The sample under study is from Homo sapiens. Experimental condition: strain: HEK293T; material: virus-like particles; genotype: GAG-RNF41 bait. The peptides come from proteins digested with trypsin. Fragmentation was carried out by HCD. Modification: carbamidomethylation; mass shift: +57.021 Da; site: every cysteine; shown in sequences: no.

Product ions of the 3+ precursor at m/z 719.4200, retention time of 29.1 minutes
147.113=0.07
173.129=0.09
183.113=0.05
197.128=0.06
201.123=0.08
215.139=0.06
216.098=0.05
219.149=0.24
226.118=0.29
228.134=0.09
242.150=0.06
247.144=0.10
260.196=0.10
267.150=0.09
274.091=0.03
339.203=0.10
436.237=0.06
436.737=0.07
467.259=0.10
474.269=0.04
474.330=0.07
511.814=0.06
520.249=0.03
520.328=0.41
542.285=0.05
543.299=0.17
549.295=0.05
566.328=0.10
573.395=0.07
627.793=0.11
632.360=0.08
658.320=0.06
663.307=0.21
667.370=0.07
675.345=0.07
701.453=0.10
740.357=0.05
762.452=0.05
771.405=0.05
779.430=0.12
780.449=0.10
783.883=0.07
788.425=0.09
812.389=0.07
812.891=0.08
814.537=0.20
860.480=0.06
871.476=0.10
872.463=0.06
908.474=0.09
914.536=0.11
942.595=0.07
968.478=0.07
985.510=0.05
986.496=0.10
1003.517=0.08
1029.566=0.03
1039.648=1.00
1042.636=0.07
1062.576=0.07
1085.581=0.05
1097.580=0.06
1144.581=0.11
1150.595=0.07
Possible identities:
  FVLNSNITNIPQIQVTLLK at M+1 (confidence 90%)
Elemental formula: C99H167N25O28
Calculated mass: 2154.2412 Da
Bonds covered: 13 of 18
Order not fixed by the main ion series: F1-V2, L3-N4, S5-N6, T8-N9, T16-L17
Assignments: [(147.113, "y(1)+"), (260.196, "y(2)+"), (474.330, "y(4)+"), (573.395, "y(5)+"), (701.453, "y(6)+"), (814.537, "y(7)+"), (942.595, "y(8)+"), (1039.648, "y(9)+"), (520.328, "y(9)++"), (247.144, "b(2)+"), (474.269, "b(4)+"), (675.345, "b(6)+"), (788.425, "b(7)+"), (1003.517, "b(9)+"), (511.814, "y(9)-NH3++"), (658.320, "b(6)-NH3+"), (771.405, "b(7)-NH3+"), (985.510, "b(9)-H2O+"), (986.496, "b(9)-NH3+"), (219.149, "a(2)+"), (173.129, "VT-CO internal"), (183.113, "VT-H2O internal"), (197.128, "IT-H2O internal"), (201.123, "VT internal"), (215.139, "IT internal"), (216.098, "TN internal"), (226.118, "PQ internal"), (228.134, "LN internal"), (242.150, "QI internal"), (339.203, "IPQ internal"), (467.259, "PQIQ internal"), (566.328, "PQIQV internal"), (667.370, "PQIQVT internal")]